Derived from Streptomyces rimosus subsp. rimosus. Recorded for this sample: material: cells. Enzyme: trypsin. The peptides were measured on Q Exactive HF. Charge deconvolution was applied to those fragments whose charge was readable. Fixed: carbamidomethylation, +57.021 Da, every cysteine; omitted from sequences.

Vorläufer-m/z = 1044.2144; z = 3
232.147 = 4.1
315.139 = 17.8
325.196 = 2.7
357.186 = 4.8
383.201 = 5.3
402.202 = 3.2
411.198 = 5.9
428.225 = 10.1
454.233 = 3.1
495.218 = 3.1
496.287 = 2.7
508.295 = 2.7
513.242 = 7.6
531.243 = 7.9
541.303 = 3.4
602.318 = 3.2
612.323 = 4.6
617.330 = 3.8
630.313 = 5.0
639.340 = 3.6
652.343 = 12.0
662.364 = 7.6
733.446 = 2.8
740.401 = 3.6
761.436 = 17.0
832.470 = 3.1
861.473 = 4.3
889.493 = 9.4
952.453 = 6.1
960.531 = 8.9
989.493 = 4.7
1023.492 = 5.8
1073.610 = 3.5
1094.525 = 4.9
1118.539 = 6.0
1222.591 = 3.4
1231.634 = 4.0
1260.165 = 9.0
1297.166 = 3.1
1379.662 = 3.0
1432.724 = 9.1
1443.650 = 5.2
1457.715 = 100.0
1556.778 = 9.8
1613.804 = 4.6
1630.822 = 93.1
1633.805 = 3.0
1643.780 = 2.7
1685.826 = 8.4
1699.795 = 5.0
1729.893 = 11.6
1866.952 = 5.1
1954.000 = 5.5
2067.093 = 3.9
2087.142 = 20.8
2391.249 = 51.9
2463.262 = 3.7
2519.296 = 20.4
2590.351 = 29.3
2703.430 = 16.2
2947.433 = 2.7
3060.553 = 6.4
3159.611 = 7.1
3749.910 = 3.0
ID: ANELLAGAPGVALSHVPTPLQAAGQDASYVGR [confident]
Mods: none; Monoisotopic mass: 3129.6207 Da; Explained intensity: 48%; Backbone bonds with an ion: 16 of 31; Protein match: Aspartate-semialdehyde dehydrogenase (asd2, A0ABY3Z7M0); Protein positions: 271-302; Protein's organism: Streptomyces rimosus; Order not shown by the fragments: A1-L4, P9-A12, P17-T18, P19-L20, G24-D26, A27-R32
Marked peaks: 652.34 = y6 | 952.45 = y9 | 1023.49 = y10 | 1094.53 = y11 | 1222.59 = y12 | 1432.72 = y14 | 1630.82 = y16 | 1729.89 = y17 | 1866.95 = y18 | 1954.00 = y19 | 2067.09 = y20 | 2391.25 = y24 | 1231.63 = y25^2 | 2519.30 = y26 | 1260.17 = y26^2 | 2590.35 = y27 | 2703.43 = y28 | 541.30 = b5 | 740.40 = b8 | 1613.80 = y16-17 | 889.49 = b19-18^2